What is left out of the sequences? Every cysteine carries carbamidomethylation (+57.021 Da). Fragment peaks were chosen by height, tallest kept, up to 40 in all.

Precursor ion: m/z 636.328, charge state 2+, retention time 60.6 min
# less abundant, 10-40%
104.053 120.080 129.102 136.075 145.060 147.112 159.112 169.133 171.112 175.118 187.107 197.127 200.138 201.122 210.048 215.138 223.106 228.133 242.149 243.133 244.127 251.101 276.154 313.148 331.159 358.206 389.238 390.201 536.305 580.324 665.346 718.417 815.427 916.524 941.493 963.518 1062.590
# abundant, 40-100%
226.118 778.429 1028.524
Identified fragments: 147.112: y1, 276.154: y2, 389.238: y3, 536.305: y4, 665.346: y5, 778.429: y6, 941.493: y7, 1028.524: y8, 145.060: b2, 244.127: b3, 331.159: b4, 129.102: y1-H2O, 226.118: b3-H2O, 313.148: b4-H2O, 159.112: int(SV-CO), 187.107: int(SV), 215.138: int(LE-CO), 223.106: int(SY-CO), 243.133: int(LE), 251.101: int(SY), 390.201: int(LEF), 120.080: imm F, 136.075: imm Y
Candidate: GSVSYLEFLEK
Est. probability: 0.99
Modified residues: none
Chemical formula: C59H90N12O19
Theoretical neutral mass: 1270.6445 Da
Intensity explained: 70%
Cleavages seen: 9 of 10
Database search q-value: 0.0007

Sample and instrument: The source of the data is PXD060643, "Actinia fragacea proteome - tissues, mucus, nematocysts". Organism: Actinia fragacea. The sample: extract: SDT buffer protein extract, trypsin digest. Digestion was done with trypsin. The fragmentation method was HCD, and the measurements were made on Q Exactive HF.